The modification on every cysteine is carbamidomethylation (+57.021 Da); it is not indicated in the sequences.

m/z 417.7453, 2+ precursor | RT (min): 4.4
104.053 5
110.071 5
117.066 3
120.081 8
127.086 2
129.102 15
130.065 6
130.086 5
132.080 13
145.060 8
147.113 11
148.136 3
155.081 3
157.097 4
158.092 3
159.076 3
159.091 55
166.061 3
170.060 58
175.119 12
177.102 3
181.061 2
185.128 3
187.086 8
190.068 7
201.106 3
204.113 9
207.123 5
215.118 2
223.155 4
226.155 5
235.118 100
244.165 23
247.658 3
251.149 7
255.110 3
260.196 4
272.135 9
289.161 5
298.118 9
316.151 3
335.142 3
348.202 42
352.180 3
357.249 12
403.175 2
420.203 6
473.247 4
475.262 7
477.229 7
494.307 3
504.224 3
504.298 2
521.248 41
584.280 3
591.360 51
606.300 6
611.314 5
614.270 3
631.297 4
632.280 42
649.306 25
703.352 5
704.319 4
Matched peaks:
147.113 → y1 +K
244.165 → y2 +P
357.249 → y3 +I
494.307 → y4 +H
247.658 → y4++
591.360 → y5 +P
145.060 → b2 +SG
129.102 → y1-H2O
130.086 → y1-NH3
226.155 → y2-H2O
117.066 → a2
110.071 → imm. H
Potential peptides:
1. SGVPHIPK, 99%
PTMs: none | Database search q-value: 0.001 | Stretches of unproven order: S1-G2

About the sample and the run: enzyme=trypsin. MS instrument: Orbitrap Fusion Lumos.